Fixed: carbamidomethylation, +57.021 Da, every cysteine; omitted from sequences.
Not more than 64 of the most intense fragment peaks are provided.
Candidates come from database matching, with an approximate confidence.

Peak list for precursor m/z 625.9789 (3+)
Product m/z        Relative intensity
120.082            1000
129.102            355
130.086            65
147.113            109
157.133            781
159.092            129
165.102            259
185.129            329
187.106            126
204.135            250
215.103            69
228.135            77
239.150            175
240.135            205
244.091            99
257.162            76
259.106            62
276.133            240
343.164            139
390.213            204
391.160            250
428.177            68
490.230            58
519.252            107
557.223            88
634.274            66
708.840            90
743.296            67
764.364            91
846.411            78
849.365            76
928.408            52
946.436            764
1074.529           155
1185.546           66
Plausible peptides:
* ALFQDVQKPSQDEWGK (confidence 99%)
Mods: none; Chemical formula: C84H126N22O27; Monoisotopic mass: 1874.9163 Da; Precursor error: -0.7 ppm; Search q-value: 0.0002; Observed mass: 1874.915 Da
Labelled peaks: 120.08 immonium F | 129.10 y1-H2O | 130.09 y1-NH3 | 147.11 y1 | 157.13 a2 | 159.09 immonium W | 185.13 b2 | 187.11 y2-NH3 | 204.14 y2 | 215.10 internal-DV | 228.14 internal-VQ | 244.09 internal-QD | 257.16 internal-QK | 276.13 internal-FQ | 343.16 internal-QDV | 390.21 y3 | 391.16 internal-FQD | 428.18 internal-PSQD | 490.23 internal-FQDV | 519.25 y4 | 557.22 internal-PSQDE | 634.27 y5 | 708.84 y12(2+) | 743.30 internal-PSQDEW | 764.36 y13-NH3(2+) | 846.41 y14(2+) | 849.37 y7 | 928.41 y8-H2O | 946.44 y8 | 1074.53 y9 | 1185.55 y10-NH3

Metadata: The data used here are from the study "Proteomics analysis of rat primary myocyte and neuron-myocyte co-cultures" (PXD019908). Sample origin: Rattus norvegicus. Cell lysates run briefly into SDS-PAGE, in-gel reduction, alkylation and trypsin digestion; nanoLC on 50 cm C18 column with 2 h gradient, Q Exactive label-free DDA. The protease used was trypsin. The instrument was Q Exactive.